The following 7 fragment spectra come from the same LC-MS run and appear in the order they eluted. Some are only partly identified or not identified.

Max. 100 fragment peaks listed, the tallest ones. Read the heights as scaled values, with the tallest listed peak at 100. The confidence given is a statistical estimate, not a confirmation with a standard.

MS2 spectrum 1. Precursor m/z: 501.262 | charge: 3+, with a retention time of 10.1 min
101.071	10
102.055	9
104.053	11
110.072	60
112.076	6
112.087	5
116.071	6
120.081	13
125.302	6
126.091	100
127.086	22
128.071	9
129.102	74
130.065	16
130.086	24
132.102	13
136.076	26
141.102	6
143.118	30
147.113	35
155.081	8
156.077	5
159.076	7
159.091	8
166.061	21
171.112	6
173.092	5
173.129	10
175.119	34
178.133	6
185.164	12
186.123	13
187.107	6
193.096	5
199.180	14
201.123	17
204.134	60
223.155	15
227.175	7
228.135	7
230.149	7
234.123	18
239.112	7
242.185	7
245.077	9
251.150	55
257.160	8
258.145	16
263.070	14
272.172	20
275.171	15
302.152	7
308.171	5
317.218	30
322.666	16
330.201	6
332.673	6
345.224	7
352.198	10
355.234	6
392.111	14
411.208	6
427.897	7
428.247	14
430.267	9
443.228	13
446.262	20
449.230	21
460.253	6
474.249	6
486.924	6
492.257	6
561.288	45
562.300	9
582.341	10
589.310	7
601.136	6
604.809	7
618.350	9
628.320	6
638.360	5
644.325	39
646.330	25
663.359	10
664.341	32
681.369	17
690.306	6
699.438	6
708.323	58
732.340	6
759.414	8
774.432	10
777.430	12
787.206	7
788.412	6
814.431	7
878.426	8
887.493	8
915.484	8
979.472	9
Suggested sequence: LHTK(ac)TGLM(ox)DELGK at M+1
P(correct): 99%
Next best: none
Calculated monoisotopic mass: 1499.7654 Da
Peak labels:
| m/z | ion |
|---|---|
| 102.055 | Imm-E |
| 104.053 | Imm-M |
| 110.072 | Imm-H |
| 126.091 | Imm-K(ac)-NH3 |
| 129.102 | y1-H2O |
| 130.086 | y1-NH3 |
| 143.118 | Imm-K(ac) |
| 147.113 | y1 |
| 186.123 | y2-H2O |
| 187.107 | y2-NH3 |
| 204.134 | y2 |
| 223.155 | a2 |
| 251.150 | b2 |
| 317.218 | y3 |
| 352.198 | b3 |
| 392.111 | M(ox)DE internal |
| 411.208 | y7²⁺ |
| 428.247 | y4-H2O |
| 446.262 | y4 |
| 561.288 | y5 |
| 644.325 | y6-CH4SO |
| 690.306 | y6-H2O |
| 708.323 | y6 |
| 814.431 | y8-CH4SO |
| 878.426 | y8 |
| 915.484 | y9-CH4SO |
| 979.472 | y9 |

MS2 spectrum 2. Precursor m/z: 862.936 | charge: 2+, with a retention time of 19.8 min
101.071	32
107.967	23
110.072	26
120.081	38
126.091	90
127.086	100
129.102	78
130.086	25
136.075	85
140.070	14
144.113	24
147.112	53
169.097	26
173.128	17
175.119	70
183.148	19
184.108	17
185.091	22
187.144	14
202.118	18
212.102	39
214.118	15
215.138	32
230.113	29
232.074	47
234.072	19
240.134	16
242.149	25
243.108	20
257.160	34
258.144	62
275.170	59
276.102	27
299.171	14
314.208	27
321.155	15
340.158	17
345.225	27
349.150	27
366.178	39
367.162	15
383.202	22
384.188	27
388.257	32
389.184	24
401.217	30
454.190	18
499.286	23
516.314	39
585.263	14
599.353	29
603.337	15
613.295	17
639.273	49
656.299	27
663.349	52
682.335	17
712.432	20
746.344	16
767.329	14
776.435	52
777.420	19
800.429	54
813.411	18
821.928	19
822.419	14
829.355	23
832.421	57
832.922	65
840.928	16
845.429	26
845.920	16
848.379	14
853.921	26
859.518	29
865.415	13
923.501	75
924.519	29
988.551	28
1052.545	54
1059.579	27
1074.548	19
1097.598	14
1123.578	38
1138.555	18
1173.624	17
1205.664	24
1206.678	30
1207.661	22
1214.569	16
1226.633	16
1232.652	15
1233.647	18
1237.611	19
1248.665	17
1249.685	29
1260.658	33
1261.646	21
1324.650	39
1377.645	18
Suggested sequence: QTK(ac)SNAEFLM(ox)QIQK at M+1
P(correct): 99%
Next best: none
Calculated monoisotopic mass: 1722.8611 Da
Peak labels:
| m/z | ion |
|---|---|
| 101.071 | a1 |
| 120.081 | Imm-F |
| 126.091 | Imm-K(ac)-NH3 |
| 129.102 | y1-H2O |
| 130.086 | y1-NH3 |
| 147.112 | y1 |
| 202.118 | a2 |
| 212.102 | b2-H2O |
| 230.113 | b2 |
| 257.160 | y2-H2O |
| 258.144 | y2-NH3 |
| 275.170 | y2 |
| 388.257 | y3 |
| 389.184 | LM(ox)Q internal |
| 499.286 | y4-NH3 |
| 516.314 | y4 |
| 599.353 | y5-CH4SO |
| 663.349 | y5 |
| 712.432 | y6-CH4SO |
| 776.435 | y6 |
| 853.921 | precursor-NH3²⁺ |
| 923.501 | y7 |
| 988.551 | y8-CH4SO |
| 1052.545 | y8 |
| 1059.579 | y9-CH4SO |
| 1123.578 | y9 |
| 1173.624 | y10-CH4SO |
| 1237.611 | y10 |
| 1260.658 | y11-CH4SO |
| 1324.650 | y11 |

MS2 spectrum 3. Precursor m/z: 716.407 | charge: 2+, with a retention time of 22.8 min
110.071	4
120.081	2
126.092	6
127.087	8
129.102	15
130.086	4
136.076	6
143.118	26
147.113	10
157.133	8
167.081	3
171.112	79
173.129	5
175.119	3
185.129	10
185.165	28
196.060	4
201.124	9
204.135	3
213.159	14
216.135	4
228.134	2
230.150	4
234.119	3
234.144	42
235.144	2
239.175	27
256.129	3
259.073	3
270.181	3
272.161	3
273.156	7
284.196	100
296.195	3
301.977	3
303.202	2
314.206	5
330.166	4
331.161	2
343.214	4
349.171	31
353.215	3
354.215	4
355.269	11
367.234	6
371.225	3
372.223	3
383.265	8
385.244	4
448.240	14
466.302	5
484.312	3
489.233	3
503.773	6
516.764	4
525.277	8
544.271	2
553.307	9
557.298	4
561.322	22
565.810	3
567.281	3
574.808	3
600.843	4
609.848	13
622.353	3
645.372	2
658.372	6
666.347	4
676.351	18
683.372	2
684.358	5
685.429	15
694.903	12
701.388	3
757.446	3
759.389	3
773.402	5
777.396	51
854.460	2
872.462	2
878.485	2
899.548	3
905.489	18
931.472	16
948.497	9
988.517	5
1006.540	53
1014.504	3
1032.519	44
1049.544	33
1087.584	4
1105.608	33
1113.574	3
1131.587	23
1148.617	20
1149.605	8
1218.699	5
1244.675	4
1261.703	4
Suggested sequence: VAIVTK(carb)TDLVDSK
P(correct): 90%
Next best: none
Calculated monoisotopic mass: 1430.7981 Da
Peak labels:
| m/z | ion |
|---|---|
| 129.102 | y1-H2O |
| 130.086 | y1-NH3 |
| 143.118 | a2 |
| 147.113 | y1 |
| 157.133 | AI-CO internal |
| 171.112 | b2 |
| 173.129 | VT-CO internal |
| 185.129 | AI internal |
| 185.165 | IV-CO internal |
| 201.124 | VT internal |
| 213.159 | IV internal |
| 216.135 | y2-H2O |
| 234.144 | y2 |
| 273.156 | TK(carb) internal |
| 284.196 | b3 |
| 296.195 | IVT-H2O internal |
| 314.206 | IVT internal |
| 330.166 | y6-NH3²⁺ |
| 331.161 | y3-H2O |
| 349.171 | y3 |
| 354.215 | VTK(carb)-H2O internal |
| 355.269 | a4 |
| 372.223 | VTK(carb) internal |
| 383.265 | b4 |
| 385.244 | AIVT internal |
| 448.240 | y4 |
| 466.302 | b5-H2O |
| 484.312 | b5 |
| 489.233 | TK(carb)TD internal |
| 516.764 | y9-NH3²⁺ |
| 525.277 | y9²⁺ |
| 561.322 | y5 |
| 565.810 | y10-H2O²⁺ |
| 574.808 | y10²⁺ |
| 622.353 | y11-H2O²⁺ |
| 676.351 | y6 |
| 759.389 | y7-H2O |
| 777.396 | y7 |
| 854.460 | b8-NH3 |
| 931.472 | y8-NH3 |
| 948.497 | y8 |
| 1032.519 | y9-NH3 |
| 1049.544 | y9 |
| 1131.587 | y10-NH3 |
| 1148.617 | y10 |
| 1244.675 | y11-NH3 |
| 1261.703 | y11 |

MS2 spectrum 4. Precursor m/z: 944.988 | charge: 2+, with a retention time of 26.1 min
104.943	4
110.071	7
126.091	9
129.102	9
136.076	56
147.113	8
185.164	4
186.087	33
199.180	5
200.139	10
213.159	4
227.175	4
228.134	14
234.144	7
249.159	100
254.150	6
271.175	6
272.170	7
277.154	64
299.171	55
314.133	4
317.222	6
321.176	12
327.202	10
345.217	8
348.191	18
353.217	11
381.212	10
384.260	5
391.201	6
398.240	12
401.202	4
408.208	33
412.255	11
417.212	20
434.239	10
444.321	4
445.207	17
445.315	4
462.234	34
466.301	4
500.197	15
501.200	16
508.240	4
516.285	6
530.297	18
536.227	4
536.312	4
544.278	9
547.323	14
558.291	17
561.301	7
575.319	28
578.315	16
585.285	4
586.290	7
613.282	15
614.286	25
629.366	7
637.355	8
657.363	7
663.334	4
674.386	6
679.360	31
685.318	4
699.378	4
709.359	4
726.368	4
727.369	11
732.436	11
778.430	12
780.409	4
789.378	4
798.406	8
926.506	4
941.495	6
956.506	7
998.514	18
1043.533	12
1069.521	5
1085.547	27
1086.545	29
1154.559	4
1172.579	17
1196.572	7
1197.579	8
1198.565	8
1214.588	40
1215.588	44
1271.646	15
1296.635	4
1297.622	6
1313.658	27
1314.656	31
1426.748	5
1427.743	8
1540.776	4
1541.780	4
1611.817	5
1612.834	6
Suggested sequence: YIANLVESGYVTK(ac)SSSK at M+1
P(correct): 99%
Next best: none
Calculated monoisotopic mass: 1886.9626 Da
Peak labels:
| m/z | ion |
|---|---|
| 126.091 | Imm-K(ac)-NH3 |
| 129.102 | y1-H2O |
| 136.076 | Imm-Y |
| 147.113 | y1 |
| 185.164 | LV-CO internal |
| 186.087 | AN internal |
| 200.139 | NL-CO internal |
| 213.159 | LV internal |
| 228.134 | NL internal |
| 234.144 | y2 |
| 249.159 | a2 |
| 277.154 | b2 |
| 299.171 | IAN internal |
| 321.176 | y3 |
| 327.202 | NLV internal |
| 348.191 | b3 |
| 398.240 | ANLV internal |
| 408.208 | y4 |
| 412.255 | IANL internal |
| 434.239 | a4 |
| 445.207 | b4-NH3 |
| 462.234 | b4 |
| 547.323 | a5 |
| 558.291 | b5-NH3 |
| 575.319 | b5 |
| 578.315 | y5 |
| 657.363 | b6-NH3 |
| 674.386 | b6 |
| 679.360 | y6 |
| 778.430 | y7 |
| 941.495 | y8 |
| 998.514 | y9 |
| 1085.547 | y10 |
| 1086.545 | y10 iso1 |
| 1196.572 | y11-H2O |
| 1197.579 | y11-H2O iso1 |
| 1214.588 | y11 |
| 1215.588 | y11 iso1 |
| 1296.635 | y12-NH3 |
| 1313.658 | y12 |
| 1314.656 | y12 iso1 |
| 1426.748 | y13 |
| 1427.743 | y13 iso1 |
| 1540.776 | y14 |
| 1541.780 | y14 iso1 |
| 1611.817 | y15 |

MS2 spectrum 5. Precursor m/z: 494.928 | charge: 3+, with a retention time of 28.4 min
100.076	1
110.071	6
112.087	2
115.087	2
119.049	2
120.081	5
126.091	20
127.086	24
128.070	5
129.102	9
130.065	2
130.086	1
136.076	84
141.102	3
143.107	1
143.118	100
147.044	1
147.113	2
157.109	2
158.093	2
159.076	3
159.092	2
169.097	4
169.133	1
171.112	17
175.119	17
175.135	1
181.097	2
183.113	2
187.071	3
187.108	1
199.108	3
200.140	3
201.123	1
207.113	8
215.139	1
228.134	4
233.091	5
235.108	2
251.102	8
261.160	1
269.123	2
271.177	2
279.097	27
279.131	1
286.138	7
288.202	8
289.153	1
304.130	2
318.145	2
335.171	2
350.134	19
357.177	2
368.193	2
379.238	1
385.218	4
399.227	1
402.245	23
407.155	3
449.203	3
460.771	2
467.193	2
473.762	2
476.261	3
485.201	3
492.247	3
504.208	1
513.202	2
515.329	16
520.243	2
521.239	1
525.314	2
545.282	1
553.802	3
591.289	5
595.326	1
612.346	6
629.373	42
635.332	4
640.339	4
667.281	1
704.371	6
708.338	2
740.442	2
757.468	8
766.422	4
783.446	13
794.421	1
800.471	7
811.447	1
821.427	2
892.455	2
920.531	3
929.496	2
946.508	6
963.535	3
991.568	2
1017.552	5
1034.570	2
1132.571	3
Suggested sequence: GIYDAYK(carb)NLNLR
P(correct): 85%
Next best: none
Calculated monoisotopic mass: 1481.7627 Da
Peak labels:
| m/z | ion |
|---|---|
| 112.087 | Imm-R-NH3 |
| 136.076 | Imm-Y |
| 143.118 | a2 |
| 157.109 | y1-H2O |
| 158.093 | y1-NH3 |
| 159.076 | DA-CO internal |
| 171.112 | b2 |
| 175.119 | y1 |
| 187.071 | DA internal |
| 200.140 | NL-CO internal |
| 207.113 | AY-CO internal |
| 228.134 | NL internal |
| 235.108 | AY internal |
| 251.102 | YD-CO internal |
| 271.177 | y2-NH3 |
| 279.097 | YD internal |
| 288.202 | y2 |
| 335.171 | YK(carb) internal |
| 350.134 | YDA internal |
| 385.218 | y3-NH3 |
| 402.245 | y3 |
| 449.203 | b4 |
| 473.762 | y7-NH3²⁺ |
| 492.247 | a5 |
| 515.329 | y4 |
| 520.243 | b5 |
| 612.346 | y5-NH3 |
| 629.373 | y5 |
| 704.371 | y11-H2O²⁺ |
| 783.446 | y6-NH3 |
| 800.471 | y6 |
| 946.508 | y7-NH3 |
| 963.535 | y7 |
| 1017.552 | y8-NH3 |
| 1034.570 | y8 |
| 1132.571 | y9-NH3 |

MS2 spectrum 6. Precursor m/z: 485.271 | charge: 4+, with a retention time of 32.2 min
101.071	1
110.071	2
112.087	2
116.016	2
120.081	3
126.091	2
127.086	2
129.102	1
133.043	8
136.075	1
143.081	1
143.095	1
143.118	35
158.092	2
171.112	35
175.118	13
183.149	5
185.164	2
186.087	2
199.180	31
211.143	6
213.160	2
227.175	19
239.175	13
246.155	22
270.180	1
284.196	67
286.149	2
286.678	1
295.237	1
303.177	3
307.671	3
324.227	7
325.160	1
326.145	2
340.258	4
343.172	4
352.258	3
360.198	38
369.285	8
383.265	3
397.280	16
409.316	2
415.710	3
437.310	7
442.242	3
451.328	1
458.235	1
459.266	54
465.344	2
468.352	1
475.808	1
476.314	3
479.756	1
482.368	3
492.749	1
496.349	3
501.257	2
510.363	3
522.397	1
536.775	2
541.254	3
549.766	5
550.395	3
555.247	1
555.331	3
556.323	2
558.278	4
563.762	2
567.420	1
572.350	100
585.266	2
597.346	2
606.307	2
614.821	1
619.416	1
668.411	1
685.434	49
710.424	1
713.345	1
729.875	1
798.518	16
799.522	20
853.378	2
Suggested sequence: LPIILC(cam)INK(carb)TDRPDAR
P(correct): 40%
Next best: none
Peak labels:
| m/z | ion |
|---|---|
| 112.087 | Imm-R-NH3 |
| 133.043 | Imm-C(cam) |
| 158.092 | y1-NH3 |
| 175.118 | y1 |
| 183.149 | a2 |
| 211.143 | b2 |
| 246.155 | y2 |
| 307.671 | y5²⁺ |
| 324.227 | b3 |
| 343.172 | y3-H2O |
| 409.316 | a4 |
| 415.710 | y7²⁺ |
| 437.310 | b4 |
| 458.235 | y4 |
| 492.749 | y8-NH3²⁺ |
| 501.257 | y8²⁺ |
| 522.397 | a5 |
| 549.766 | y9-NH3²⁺ |
| 550.395 | b5 |
| 558.278 | y9²⁺ |
| 606.307 | y10-NH3²⁺ |
| 614.821 | y10²⁺ |
| 710.424 | b6 |

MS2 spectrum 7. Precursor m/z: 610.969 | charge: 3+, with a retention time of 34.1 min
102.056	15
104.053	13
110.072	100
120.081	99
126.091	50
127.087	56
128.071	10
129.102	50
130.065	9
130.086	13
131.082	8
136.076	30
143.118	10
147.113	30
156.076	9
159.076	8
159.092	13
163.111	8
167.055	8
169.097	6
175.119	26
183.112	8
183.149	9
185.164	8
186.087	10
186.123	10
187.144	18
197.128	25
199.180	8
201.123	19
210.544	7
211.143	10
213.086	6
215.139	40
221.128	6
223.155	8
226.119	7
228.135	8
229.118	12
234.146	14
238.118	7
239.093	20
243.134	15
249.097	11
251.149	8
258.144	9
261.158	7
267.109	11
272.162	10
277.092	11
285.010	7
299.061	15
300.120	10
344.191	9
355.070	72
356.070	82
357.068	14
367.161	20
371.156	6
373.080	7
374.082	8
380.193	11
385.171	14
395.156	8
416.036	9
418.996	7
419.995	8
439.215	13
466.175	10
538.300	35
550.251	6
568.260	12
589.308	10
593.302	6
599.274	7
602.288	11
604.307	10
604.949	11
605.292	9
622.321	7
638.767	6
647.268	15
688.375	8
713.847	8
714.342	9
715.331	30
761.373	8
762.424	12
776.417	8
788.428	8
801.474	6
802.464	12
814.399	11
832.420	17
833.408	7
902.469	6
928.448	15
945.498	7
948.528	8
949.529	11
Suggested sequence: ITFPSDAK(carb)NVFEYEK
P(correct): 75%
Next best: none
Peak labels:
| m/z | ion |
|---|---|
| 102.056 | Imm-E |
| 120.081 | Imm-F |
| 129.102 | y1-H2O |
| 130.086 | y1-NH3 |
| 136.076 | Imm-Y |
| 147.113 | y1 |
| 187.144 | a2 |
| 197.128 | b2-H2O |
| 215.139 | b2 |
| 258.144 | y2-H2O |
| 300.120 | PSD internal |
| 344.191 | b3-H2O |
| 371.156 | PSDA internal |
| 439.215 | y3 |
| 550.251 | y4-H2O |
| 568.260 | y4 |
| 605.292 | precursor-NH3³⁺ |
| 714.342 | b7-H2O |
| 715.331 | y5 |
| 814.399 | y6 |
| 928.448 | y7 |

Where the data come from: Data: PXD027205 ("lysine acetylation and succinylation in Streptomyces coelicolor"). The biological source of the sample is Streptomyces coelicolor. The study maps lysine acetylation and succinylation in Streptomyces coelicolor and tests how deleting the sirtuin-type deacylases CobB1 and CobB2 changes them. Wild type was profiled for the acetylome, and wild type, ∆SccobB1 and ∆SccobB2 were quantified in three biological replicates after antibody enrichment of acetylated or succinylated peptides. Proteins were cut into peptides with trypsin. Peptides were fragmented with HCD and the spectra were recorded on Q Exactive HF-X.